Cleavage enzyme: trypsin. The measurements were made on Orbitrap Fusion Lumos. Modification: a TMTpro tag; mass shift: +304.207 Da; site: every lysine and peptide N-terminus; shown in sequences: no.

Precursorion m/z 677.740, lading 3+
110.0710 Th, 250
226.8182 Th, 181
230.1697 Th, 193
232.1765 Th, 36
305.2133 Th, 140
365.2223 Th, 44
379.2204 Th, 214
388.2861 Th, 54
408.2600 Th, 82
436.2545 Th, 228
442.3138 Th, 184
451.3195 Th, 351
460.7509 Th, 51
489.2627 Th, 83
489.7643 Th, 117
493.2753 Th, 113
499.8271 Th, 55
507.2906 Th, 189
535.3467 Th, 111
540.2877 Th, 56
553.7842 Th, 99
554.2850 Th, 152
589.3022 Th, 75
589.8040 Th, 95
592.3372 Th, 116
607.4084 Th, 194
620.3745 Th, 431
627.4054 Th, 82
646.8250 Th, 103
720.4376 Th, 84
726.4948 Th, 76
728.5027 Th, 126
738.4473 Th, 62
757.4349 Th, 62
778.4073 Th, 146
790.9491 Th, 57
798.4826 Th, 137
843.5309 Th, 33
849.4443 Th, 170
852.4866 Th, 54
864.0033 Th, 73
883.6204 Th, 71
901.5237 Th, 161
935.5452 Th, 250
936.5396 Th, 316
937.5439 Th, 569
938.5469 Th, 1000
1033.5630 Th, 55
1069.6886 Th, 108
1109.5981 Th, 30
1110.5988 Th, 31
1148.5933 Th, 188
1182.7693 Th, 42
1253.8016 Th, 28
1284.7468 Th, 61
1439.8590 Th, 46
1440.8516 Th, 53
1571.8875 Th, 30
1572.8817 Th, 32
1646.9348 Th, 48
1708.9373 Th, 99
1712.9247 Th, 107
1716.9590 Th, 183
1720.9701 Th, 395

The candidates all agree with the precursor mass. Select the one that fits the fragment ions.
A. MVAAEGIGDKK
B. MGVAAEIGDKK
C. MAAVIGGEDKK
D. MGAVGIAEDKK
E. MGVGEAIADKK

Result: E, MGVGEAIADKK.

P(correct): 0.99
Annotation: 305.21 [intact tag], 408.26 [a1], 436.25 [b1], 442.31 [y2++], 451.32 [y1], 493.28 [b2], 499.83 [y3++], 535.35 [y4++], 627.41 [y6++], 720.44 [y8++], 778.41 [b5], 790.95 [b10++], 798.48 [y10++], 849.44 [b6], 883.62 [y2], 1033.56 [b8], 1069.69 [y4], 1148.59 [b9], 1182.77 [y5], 1253.80 [y6], 1439.86 [y8], 1440.85 [y8 isotope]